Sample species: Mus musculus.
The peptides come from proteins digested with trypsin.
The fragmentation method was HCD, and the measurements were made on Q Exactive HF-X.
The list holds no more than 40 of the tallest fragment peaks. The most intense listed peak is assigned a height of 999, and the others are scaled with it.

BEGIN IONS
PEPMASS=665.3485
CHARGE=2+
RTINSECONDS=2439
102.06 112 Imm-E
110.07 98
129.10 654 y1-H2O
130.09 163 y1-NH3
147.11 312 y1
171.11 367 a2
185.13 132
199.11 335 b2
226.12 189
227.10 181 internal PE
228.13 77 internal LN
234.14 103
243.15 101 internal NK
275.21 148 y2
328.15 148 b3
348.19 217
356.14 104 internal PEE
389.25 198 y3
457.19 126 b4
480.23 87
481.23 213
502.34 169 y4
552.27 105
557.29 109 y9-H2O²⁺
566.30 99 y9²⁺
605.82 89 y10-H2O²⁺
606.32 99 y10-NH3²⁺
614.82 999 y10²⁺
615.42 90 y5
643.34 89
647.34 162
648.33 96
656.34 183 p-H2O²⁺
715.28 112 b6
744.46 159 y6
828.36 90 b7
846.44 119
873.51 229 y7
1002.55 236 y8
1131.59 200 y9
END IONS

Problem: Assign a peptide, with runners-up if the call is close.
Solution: TPEEEEILNKK, confident

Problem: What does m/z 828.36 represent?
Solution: m/z 828.36 represents b7, namely the first 7 residues (TPEEEEI), charge 1+.

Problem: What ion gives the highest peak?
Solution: Ion: y10²⁺. m/z: 614.82. Corresponds to the last 10 residues (PEEEEILNKK), charge 2+.